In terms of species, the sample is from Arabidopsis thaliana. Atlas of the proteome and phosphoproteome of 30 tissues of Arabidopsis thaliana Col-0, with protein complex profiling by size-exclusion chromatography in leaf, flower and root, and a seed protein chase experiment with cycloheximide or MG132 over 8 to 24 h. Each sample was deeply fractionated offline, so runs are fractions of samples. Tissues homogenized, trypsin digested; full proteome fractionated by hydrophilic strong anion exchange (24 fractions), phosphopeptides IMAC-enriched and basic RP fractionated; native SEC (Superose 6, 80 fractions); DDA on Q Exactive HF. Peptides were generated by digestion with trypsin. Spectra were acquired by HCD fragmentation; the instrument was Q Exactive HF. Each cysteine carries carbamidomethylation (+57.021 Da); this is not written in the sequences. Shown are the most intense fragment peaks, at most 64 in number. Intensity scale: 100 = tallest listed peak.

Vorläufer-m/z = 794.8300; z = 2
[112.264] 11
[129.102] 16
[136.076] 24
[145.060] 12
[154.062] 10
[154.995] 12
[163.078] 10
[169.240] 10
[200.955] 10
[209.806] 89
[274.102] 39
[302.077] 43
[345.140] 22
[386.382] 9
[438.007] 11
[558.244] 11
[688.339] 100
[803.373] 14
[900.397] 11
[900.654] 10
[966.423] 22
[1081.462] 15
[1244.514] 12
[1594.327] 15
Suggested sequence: SGEAYDYDPMSPTR (prob. 0.99)
Modified residues: none | Formula: C67H97N17O26S | Theoretical neutral mass: 1587.6511 Da | Mass error: -3.6 ppm | Share of listed intensity explained: 48% | Bonds covered: 7 of 13 | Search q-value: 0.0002 | Measured neutral mass: 1587.645 Da | Stretches of unproven order: S1-G2, P9-R14
Fragment assignments: 136.076 -> immonium Y, 145.060 -> b2, 274.102 -> b3, 345.140 -> b4, 688.339 -> y6, 803.373 -> y7, 966.423 -> y8, 1081.462 -> y9, 1244.514 -> y10